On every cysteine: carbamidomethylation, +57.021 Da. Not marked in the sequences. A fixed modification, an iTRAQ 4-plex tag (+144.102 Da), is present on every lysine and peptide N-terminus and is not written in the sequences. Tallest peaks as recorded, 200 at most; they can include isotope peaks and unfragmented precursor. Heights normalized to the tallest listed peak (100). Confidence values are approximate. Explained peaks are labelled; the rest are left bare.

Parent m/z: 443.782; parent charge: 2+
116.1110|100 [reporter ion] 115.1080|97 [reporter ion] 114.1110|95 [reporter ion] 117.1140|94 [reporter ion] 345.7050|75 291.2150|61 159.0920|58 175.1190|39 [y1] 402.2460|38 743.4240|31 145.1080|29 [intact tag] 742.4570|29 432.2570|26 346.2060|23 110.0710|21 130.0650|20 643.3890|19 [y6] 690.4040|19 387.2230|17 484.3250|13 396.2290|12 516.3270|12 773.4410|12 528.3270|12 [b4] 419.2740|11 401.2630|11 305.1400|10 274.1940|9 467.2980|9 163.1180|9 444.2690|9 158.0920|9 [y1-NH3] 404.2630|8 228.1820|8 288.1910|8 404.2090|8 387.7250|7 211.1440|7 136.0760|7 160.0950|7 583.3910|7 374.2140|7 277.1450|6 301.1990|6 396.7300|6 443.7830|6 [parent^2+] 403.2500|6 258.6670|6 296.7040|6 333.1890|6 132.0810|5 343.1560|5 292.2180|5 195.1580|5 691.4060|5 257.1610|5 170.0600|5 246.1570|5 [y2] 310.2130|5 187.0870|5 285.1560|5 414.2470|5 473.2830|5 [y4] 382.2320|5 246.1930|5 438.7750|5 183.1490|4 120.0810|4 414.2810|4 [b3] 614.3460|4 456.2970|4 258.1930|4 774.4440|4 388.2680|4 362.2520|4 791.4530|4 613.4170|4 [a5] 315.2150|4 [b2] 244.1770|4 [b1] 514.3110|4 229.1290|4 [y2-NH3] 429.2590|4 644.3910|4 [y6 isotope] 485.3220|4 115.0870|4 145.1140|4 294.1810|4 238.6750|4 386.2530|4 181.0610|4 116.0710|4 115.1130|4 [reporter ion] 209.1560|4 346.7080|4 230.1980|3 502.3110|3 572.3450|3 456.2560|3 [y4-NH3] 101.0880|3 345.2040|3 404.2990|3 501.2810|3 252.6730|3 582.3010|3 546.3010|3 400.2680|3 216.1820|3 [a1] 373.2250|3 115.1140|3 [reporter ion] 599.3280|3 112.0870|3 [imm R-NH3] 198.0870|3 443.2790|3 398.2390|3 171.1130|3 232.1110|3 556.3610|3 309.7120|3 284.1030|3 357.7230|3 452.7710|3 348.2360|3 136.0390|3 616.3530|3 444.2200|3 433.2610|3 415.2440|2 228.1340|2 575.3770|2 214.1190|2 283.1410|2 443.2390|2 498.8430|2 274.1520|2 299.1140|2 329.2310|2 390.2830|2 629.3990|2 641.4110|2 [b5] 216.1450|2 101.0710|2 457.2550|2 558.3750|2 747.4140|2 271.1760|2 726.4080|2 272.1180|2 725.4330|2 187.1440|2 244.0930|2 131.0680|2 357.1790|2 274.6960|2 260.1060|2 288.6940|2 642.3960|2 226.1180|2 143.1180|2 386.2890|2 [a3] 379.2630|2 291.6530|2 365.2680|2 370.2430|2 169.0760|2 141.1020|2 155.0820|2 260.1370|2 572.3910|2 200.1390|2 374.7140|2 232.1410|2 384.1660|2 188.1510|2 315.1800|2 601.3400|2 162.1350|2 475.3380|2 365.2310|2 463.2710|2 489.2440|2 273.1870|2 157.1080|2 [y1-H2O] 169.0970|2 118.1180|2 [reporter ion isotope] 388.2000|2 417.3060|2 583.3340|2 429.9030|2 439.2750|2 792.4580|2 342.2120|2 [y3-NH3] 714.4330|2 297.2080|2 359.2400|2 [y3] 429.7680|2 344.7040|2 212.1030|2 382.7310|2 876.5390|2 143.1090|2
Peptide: VAVNLAR
Match probability: 0.90
Mods: only the fixed ones
Elemental formula: C36[13C]3H71N12[15N]O10
Calculated mass: 885.5518 Da
Share of listed intensity explained: 35%
Cleavages seen: 6 of 6
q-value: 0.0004
Neutral mass: 885.549 Da
Order not shown by the fragments: none

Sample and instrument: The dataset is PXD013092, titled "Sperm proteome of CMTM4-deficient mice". Species: Mus musculus. Experimental condition: material: sperm; itraq mix: Cmtm4 knockout and wild type. The enzyme used for digestion was trypsin. Instrument for these spectra: Q Exactive.